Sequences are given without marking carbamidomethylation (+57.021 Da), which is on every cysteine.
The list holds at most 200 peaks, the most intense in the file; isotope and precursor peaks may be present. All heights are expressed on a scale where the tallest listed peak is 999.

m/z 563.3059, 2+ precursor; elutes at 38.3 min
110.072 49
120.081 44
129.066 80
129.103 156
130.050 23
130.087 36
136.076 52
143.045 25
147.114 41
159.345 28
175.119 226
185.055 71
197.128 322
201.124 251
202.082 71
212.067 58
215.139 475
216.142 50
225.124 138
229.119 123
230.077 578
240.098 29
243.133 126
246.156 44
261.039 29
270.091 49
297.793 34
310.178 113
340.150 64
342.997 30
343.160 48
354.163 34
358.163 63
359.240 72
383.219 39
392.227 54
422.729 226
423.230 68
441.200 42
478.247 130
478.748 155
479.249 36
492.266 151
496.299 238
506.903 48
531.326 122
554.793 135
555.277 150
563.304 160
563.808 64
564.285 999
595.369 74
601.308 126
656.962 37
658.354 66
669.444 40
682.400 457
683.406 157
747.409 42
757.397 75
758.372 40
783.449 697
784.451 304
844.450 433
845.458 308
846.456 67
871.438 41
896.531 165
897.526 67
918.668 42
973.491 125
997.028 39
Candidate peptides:
#1 DNLTSVHLAR (confidence 0.99)
Calculated mass: 1124.5938 Da
Share of listed intensity explained: 38%
Bond coverage: 8 of 9
Protein's organism: Homo sapiens
Assignments: 175.119 -> y1, 246.156 -> y2, 359.240 -> y3, 496.299 -> y4, 595.369 -> y5, 682.400 -> y6, 783.449 -> y7, 392.227 -> y7++, 896.531 -> y8, 230.077 -> b2, 343.160 -> b3, 383.219 -> y7-H2O++, 212.067 -> b2-H2O, 202.082 -> a2, 554.793 -> precursor-NH3++, 563.304 -> precursor++, 110.072 -> Imm-H, 563.808 -> precursor++ 13C, 683.406 -> y6 13C, 784.451 -> y7 13C, 897.526 -> y8 13C

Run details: Biological source: Homo sapiens. Fragmentation was done with HCD.